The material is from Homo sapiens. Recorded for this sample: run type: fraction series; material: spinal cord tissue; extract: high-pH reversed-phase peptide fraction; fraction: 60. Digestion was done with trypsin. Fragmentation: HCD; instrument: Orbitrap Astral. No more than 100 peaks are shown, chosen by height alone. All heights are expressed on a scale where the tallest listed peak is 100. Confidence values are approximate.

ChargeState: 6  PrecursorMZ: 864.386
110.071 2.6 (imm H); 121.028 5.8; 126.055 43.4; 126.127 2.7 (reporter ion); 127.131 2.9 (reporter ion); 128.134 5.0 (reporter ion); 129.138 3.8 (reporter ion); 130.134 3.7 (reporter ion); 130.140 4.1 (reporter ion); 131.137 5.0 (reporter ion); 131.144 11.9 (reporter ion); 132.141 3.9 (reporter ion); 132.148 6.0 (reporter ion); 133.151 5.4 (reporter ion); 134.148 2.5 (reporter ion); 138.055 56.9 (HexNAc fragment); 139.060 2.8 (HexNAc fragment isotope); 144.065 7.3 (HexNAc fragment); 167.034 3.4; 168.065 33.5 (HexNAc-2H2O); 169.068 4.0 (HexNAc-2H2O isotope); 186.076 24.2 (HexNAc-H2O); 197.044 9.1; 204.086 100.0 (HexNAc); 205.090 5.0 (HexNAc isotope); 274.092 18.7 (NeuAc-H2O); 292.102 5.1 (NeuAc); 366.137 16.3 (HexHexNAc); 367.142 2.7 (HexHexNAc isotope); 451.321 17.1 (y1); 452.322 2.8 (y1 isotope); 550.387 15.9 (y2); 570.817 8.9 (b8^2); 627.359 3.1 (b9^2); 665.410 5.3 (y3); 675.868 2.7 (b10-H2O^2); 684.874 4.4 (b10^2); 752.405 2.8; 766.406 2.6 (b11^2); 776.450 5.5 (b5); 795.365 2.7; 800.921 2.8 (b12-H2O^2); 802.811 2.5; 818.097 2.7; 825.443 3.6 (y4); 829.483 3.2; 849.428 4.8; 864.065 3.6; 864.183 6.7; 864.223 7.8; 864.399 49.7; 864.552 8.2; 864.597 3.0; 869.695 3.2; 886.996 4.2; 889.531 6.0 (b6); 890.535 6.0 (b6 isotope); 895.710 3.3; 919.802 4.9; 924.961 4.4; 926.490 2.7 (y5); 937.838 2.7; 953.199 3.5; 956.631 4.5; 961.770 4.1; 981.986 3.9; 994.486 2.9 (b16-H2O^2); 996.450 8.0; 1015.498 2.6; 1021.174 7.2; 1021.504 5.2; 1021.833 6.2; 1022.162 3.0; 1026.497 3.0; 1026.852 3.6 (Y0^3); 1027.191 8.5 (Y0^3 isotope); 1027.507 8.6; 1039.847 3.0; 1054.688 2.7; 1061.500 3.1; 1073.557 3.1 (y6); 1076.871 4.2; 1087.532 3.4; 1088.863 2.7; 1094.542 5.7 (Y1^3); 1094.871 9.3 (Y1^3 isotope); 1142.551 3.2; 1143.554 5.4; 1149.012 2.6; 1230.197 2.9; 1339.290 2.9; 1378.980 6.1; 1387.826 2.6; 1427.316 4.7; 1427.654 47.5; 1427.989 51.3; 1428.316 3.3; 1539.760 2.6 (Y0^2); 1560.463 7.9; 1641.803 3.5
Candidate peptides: {"(+304.21)-DGSIVIHNLDYSDN(+2100.76)GTFTC(+57.02)DVK(+304.21) as its M+2 isotope": 0.90}
Modifications: a TMTpro tag on the N-terminus, an N-glycan of composition HexNAc5Hex4Fuc1NeuAc1 on N14, carbamidomethylation on C19 and a TMTpro tag on K22 | Formula: C202[13C]14H342N36[15N]4O102S | Bonds covered: 12 of 21 | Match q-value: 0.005 | Protein match: Myelin protein P0 (MPZ, P25189) | Location: 109-130 | Taxon: Homo sapiens | Precursor neutral mass: 5180.272 Da (M+2 peak) | Residues the ladder does not order: D1-V5, H7-N8, S12-T16